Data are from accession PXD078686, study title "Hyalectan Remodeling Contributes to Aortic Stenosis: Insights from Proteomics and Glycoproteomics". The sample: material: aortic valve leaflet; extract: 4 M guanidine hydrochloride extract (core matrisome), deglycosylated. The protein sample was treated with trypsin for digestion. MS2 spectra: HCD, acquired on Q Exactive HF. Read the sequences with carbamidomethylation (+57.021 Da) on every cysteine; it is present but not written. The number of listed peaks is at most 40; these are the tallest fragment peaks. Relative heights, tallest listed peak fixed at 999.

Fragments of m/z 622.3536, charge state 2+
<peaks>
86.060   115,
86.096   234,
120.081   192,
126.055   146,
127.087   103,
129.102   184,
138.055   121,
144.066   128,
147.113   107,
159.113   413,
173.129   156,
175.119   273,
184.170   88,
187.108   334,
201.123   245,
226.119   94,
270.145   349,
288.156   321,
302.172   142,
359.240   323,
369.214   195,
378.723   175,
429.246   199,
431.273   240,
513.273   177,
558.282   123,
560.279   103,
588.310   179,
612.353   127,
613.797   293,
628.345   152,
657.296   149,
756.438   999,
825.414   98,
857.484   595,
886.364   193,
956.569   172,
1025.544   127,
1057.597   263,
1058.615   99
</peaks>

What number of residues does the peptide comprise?
Length: 12 residues.

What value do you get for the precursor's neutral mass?
1242.693 Da; that is (m/z − 1.00728) times 2.

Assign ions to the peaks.
86.096  imm. L/I
129.102  y1-H2O
147.113  y1
159.113  a2
173.129  internal VT-CO
187.108  b2
201.123  internal VT
270.145  b3-H2O
288.156  b3
302.172  internal TVT
369.214  b4-H2O
378.723  y7(2+)
429.246  y8(2+)
431.273  y4
756.438  y7
857.484  y8
1057.597  y10

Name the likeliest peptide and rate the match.
SVTVTPLDAGRK 99%

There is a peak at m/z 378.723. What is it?
m/z 378.723 represents y7(2+), namely the last 7 residues (PLDAGRK), charge 2+.

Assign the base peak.
m/z 756.438 represents y7, namely the last 7 residues (PLDAGRK), charge 1+.

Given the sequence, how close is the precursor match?
The m/z calculates to 622.3539, so the error is -0.4 ppm.